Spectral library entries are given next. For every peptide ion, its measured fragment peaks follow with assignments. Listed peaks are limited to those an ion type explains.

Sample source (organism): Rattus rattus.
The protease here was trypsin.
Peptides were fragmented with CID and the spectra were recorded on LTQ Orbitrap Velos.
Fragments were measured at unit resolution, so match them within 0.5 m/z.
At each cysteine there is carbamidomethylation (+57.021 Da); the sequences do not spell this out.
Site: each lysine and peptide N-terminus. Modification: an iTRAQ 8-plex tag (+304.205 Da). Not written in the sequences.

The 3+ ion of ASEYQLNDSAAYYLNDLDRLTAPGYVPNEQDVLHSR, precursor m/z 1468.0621
592.32 24 b3
611.41 80 y5
612.48 18 y5 13C
755.51 19 b4
854.65 18 y7
883.55 34 b5
884.57 17 b5 13C
996.71 33 b6
1026.90 97 y18++
1110.61 17 b7
1140.96 67 y20++
1194.62 84 y10
1195.65 49 y10 13C
1225.61 70 b8
1226.61 49 b8 13C
1293.77 20 y11
1361.37 14 b21++
1383.54 20 b10
1393.51 21 y24++
1510.69 15 y26++
1589.58 100 y28++
1605.12 29 b26++
1610.76 71 y14
1611.71 80 y14 13C
1617.76 21 b12
1618.74 16 b12 13C
1681.76 22 y15
1682.83 19 y15 13C
1704.03 19 y30++
1896.11 20 y17
1897.02 24 y17 13C
Reliability: 0.90

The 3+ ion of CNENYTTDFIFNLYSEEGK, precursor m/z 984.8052
451.29 21 y1
508.41 39 y2
619.29 16 y3-H2O
637.39 31 y3
725.29 32 b9++
766.58 31 y4
782.05 33 b10++
822.50 29 b4
823.53 20 b4 13C
853.55 100 y5
854.68 13 y5 13C
1016.53 84 y6
1017.66 24 y6 13C
1050.58 14 b14++
1086.46 24 b6
1187.48 35 b7 or y17++
1243.68 18 y8
1302.48 28 b8
1449.67 18 b9
1562.71 51 b10
1709.77 14 b11
Reliability: 0.99

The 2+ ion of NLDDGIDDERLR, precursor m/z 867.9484
419.36 16 b1
444.39 6 y3
532.35 13 b2
555.38 6 y4-H2O
556.38 8 y4-NH3
573.40 31 y4
574.41 8 y4 13C
647.47 68 b3
648.44 13 b3 13C
670.46 17 y5-H2O
688.49 31 y5
689.50 8 y5 13C
744.51 8 b4-H2O
745.50 8 b4-NH3
762.53 100 b4
763.51 24 b4 13C
819.65 15 b5
820.61 5 b5 13C
932.57 9 b6
973.60 45 y8
974.57 21 y8 13C
1029.58 9 b7-H2O
1047.63 39 b7
1048.61 12 b7 13C
1088.60 20 y9
1089.60 11 y9 13C
1144.58 9 b8-H2O
1162.58 28 b8
1163.57 13 b8 13C
1291.63 5 b9
Reliability: 0.99

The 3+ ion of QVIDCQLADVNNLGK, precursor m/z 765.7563
433.41 11 b1
451.44 11 y1
508.41 63 y2
509.42 11 y2 13C
532.44 11 b2 or y7++
581.54 30 b7++
617.17 9 b8++
621.55 20 y3
622.55 4 y3 13C
645.56 17 b3
646.56 3 b3 13C
674.67 20 b9++
735.60 14 y4
736.63 5 y4 13C
832.66 9 y5-NH3
833.61 3 y5-NH3 13C
838.31 21 b12++
849.63 33 y5
850.65 11 y5 13C
894.83 100 b13++
948.62 4 y6
1046.67 4 y7-NH3
1047.70 3 y7-NH3 13C
1048.62 14 b6
1049.61 6 b6 13C
1063.72 8 y7
1064.68 3 y7 13C
1134.75 3 y8
1161.69 7 b7
1162.68 2 b7 13C
1232.68 6 b8
1233.62 4 b8 13C
1446.83 4 b10
1447.78 3 b10 13C
Reliability: 0.99

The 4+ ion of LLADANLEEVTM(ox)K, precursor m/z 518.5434
299.73 21 y2++
350.40 57 y3++
399.90 16 y4++
418.44 100 b1
419.40 17 b1 13C
451.48 78 y1
452.45 15 y1 13C
464.48 22 y5++
528.98 35 y6++
531.38 98 b2
532.41 15 b2 13C
564.07 6 b8-H2O++
585.54 35 y7++
598.43 49 y2
599.43 8 y2 13C
602.49 28 b3
637.55 25 b9++
642.59 44 y8++
678.16 18 y9++ or b10-H2O++
686.84 9 b10++
699.49 30 y3
700.49 8 y3 13C
717.56 33 b4
718.52 12 b4 13C
735.70 34 y10++
737.64 11 b11++
771.24 44 y11++
788.59 10 b5
798.55 7 y4
827.74 11 y12++
902.65 26 b6
903.65 10 b6 13C
Reliability: 0.99